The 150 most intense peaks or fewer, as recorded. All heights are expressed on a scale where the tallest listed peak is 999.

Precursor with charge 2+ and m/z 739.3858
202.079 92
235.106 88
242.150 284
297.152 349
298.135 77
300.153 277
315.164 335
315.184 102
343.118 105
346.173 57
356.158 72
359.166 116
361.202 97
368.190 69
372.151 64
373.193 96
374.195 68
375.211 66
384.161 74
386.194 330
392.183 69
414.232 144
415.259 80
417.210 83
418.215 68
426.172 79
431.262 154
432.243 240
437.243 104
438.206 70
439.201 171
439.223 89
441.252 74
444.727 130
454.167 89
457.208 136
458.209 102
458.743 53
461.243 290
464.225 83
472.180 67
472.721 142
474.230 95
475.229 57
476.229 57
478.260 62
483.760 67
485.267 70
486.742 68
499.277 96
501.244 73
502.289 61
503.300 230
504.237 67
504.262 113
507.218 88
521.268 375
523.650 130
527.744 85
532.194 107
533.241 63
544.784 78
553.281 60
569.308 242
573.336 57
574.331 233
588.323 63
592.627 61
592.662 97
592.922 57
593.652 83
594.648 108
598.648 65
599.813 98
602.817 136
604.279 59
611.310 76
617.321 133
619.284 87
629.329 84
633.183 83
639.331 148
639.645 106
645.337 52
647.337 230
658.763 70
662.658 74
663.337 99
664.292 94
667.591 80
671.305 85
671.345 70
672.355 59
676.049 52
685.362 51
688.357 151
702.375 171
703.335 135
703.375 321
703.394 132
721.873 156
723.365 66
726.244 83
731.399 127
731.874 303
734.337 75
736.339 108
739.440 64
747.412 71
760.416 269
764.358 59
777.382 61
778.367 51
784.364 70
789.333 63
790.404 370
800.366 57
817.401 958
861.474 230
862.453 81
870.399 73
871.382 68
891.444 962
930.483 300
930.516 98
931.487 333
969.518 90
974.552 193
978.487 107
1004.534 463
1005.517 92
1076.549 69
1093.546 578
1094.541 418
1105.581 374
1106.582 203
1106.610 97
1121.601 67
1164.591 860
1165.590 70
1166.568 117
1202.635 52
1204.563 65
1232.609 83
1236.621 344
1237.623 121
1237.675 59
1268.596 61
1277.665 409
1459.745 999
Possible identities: {"QLMTLTSELSQAR": "99%"}
Mods: none; Precursor mass error: -2.4 ppm; Bond coverage: 9 of 12; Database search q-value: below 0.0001; From protein: Ezrin (EZR, P31976); Protein's organism: Bos taurus; Order taken from the database: Q1-L2, S10-Q11, A12-R13
Identified fragments: {"242.150": "b(2)", "356.158": "b(3)-NH3", "373.193": "b(3)", "457.208": "b(4)-NH3", "461.243": "y(4)", "474.230": "b(4)", "475.229": "b(4) iso1", "544.784": "y(10)-NH3^2+", "569.308": "b(5)-H2O", "574.331": "y(5)", "671.345": "b(6)-NH3", "672.355": "b(6)-NH3 iso1", "685.362": "y(6)-H2O", "688.357": "b(6)", "703.375": "y(6)", "790.404": "y(7)", "891.444": "y(8)", "1004.534": "y(9)", "1105.581": "y(10)", "1106.582": "y(10) iso1", "1232.609": "b(11)", "1236.621": "y(11)", "1237.623": "y(11) iso1"}

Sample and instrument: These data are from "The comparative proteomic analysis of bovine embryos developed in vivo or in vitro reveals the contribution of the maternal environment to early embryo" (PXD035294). The biological source of the sample is Bos taurus. The protein sample was treated with trypsin for digestion. Which instrument? timsTOF.